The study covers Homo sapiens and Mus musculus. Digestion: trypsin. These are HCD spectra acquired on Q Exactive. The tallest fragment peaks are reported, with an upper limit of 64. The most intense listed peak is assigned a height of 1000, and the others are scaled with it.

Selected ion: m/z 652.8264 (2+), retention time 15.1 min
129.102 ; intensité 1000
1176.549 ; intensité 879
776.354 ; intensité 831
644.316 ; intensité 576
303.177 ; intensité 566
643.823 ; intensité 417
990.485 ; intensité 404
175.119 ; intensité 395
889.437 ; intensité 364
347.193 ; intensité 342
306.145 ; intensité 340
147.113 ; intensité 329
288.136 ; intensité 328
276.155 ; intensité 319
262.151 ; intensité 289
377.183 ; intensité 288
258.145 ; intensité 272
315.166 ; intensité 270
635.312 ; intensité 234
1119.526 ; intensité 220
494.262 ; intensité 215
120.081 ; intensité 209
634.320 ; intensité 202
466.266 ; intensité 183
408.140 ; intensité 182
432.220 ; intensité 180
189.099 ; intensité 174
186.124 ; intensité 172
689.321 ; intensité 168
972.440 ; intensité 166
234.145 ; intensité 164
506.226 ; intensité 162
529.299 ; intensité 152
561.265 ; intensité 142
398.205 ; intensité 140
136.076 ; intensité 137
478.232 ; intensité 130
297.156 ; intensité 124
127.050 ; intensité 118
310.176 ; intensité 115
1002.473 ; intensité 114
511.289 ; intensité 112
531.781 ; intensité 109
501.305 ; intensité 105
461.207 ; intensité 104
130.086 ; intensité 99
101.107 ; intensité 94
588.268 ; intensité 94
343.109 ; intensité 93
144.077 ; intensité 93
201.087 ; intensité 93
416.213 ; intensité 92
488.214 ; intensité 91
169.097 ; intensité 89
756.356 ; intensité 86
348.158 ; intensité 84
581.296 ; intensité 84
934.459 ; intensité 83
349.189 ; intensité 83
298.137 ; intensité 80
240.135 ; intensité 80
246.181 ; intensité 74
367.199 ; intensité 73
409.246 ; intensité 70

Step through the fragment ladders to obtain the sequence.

The precursor appears at m/z 652.8264 with charge 2+; its neutral mass is 1303.638 Da.

y ladder as read from the C-terminus, with water plus a proton (19.018) as the base:
y1 175.119: +156.101 = R
y2 303.177: +128.058 = Q
y3 432.220: +129.043 = E
y4 561.265: +129.045 = E
y5 689.321: +128.056 = Q
y6 776.354: +87.033 = S
y7 889.437: +113.083 = L/I
y8 990.485: +101.048 = T
y9 1119.526: +129.041 = E
y10 1176.549: +57.023 = G
Gap from the last y ion to MH+: 128.10 = K

b series, reading in from the N-terminus, initial value a proton (1.007):
b2 186.124: +185.117 = perhaps G + K (order unknown)
b3 315.166: +129.042 = E
b4 416.213: +101.047 = T
b5 529.299: +113.086 = L/I
b? 1002.473: +473.174 = an open gap
(MH+ - H2O) less the final b ion: 284.16 = perhaps Q + R (order unknown)

Result: KGETLSQEEQR, 1303.637 Da (calculated). Caveat: nothing in these steps tells L from I.

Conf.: 0.99
Interpreted peaks: [(175.119, "y1"), (303.177, "y2"), (432.220, "y3"), (561.265, "y4"), (689.321, "y5"), (776.354, "y6"), (889.437, "y7"), (990.485, "y8"), (1119.526, "y9"), (1176.549, "y10"), (186.124, "b2"), (315.166, "b3"), (416.213, "b4"), (529.299, "b5"), (1002.473, "b9"), (169.097, "b2-17"), (297.156, "b3-18"), (298.137, "b3-17"), (398.205, "b4-18"), (511.289, "b5-18"), (101.107, "a1"), (501.305, "a5"), (643.823, "precursor-18^2"), (644.316, "precursor-17^2")]